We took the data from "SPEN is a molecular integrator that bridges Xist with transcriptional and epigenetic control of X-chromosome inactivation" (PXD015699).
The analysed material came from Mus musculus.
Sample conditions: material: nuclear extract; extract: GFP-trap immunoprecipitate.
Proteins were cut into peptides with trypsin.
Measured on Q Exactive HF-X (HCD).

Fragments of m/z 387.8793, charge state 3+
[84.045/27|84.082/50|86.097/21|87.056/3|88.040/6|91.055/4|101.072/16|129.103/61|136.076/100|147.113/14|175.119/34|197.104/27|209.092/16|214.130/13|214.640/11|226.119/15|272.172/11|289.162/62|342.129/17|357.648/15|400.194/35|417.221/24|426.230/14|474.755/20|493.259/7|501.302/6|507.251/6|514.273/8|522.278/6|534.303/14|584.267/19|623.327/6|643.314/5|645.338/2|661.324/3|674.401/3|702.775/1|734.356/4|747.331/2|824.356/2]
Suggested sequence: GRPPNPDRPR
ID confidence: 0.99
Alternatives: nothing close
Formula: C48H80N20O14 | Calculated mass: 1160.6163 Da | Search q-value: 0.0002 | Protein match: Bromodomain adjacent to zinc finger domain protein 2B (Baz2b, A2AUY4) | Location: 763-772 | Protein's organism: Mus musculus | Observed mass: 1160.616 Da | Order not shown by the fragments: G1-R2, P4-N5, P6-D7
Fragment matches:
ion	m/z
y1	175.119
y2	272.172
y3++	214.640
y7++	426.230
y8++	474.755
b2	214.130
b5	522.278
b7	734.356
y5-NH3	623.327
y7-H2O++	417.221
b2-NH3	197.104
immonium N	87.056
immonium D	88.040